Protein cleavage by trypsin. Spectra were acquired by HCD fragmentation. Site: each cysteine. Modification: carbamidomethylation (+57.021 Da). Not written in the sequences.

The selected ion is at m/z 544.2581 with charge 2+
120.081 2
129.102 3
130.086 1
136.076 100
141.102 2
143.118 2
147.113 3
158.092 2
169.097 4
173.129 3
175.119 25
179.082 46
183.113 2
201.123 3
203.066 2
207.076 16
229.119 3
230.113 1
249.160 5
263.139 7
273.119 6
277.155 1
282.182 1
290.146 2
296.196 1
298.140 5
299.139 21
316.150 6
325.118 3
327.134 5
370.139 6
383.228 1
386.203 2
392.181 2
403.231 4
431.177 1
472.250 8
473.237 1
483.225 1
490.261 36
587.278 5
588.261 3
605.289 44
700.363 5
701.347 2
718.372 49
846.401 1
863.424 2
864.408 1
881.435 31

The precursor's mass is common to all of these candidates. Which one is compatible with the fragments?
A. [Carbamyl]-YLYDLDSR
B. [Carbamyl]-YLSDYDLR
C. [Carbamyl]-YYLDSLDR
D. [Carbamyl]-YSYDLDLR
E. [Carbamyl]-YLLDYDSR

Option C, [Carbamyl]-YYLDSLDR. b and y ion matches: 6 for A, 4 for B, 10 for C, 4 for D and 3 for E.

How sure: 0.99
Peak identities: 136.076 -> imm Y | 158.092 -> y1-17 | 173.129 -> int SL-28 | 175.119 -> y1 | 179.082 -> a1 | 183.113 -> int SL-18 | 201.123 -> int SL | 203.066 -> int DS | 207.076 -> b1 | 229.119 -> int LD | 249.160 -> int YL-28 | 273.119 -> y2-17 | 277.155 -> int YL | 290.146 -> y2 | 298.140 -> int LDS-18 | 316.150 -> int LDS | 370.139 -> b2 | 386.203 -> y3-17 | 392.181 -> int YLD | 403.231 -> y3 | 431.177 -> int DSLD | 472.250 -> y4-18 | 473.237 -> y4-17 | 483.225 -> b3 | 490.261 -> y4 | 587.278 -> y5-18 | 588.261 -> y5-17 | 605.289 -> y5 | 700.363 -> y6-18 | 701.347 -> y6-17 | 718.372 -> y6 | 863.424 -> y7-18 | 864.408 -> y7-17 | 881.435 -> y7